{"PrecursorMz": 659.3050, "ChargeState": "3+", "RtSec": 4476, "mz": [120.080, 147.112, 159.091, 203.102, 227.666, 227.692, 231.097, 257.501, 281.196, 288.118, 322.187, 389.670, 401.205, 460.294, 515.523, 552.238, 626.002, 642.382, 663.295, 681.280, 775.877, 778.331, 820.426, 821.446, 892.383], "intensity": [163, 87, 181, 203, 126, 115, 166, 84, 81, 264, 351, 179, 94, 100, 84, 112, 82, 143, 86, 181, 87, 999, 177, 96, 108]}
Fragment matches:
322.187: y2
552.238: y4
681.280: y5
778.331: y6
389.670: y6^2+
892.383: y7
231.097: b2
288.118: b3
401.205: b4
203.102: a2
120.080: immonium F
159.091: immonium W
ID: TEGLLGVWNNNPEDDFR
Posterior probability: 0.99
Next best: -
Modified residues: none; Elemental formula: C86H126N24O30; Mass error: -7.1 ppm; Intensity explained: 69%; Cleavages seen: 8 of 16; Protein's organism: Homo sapiens; Observed mass: 1974.893 Da

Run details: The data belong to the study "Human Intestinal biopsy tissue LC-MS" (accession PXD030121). Organism(s): Homo sapiens. Conditions of this sample: material: colon biopsy tissue; clinical group: severe ulcerative colitis; treatment: none (no infliximab history). The digestion used trypsin. The fragmentation method was HCD, and the measurements were made on Orbitrap Exploris 480.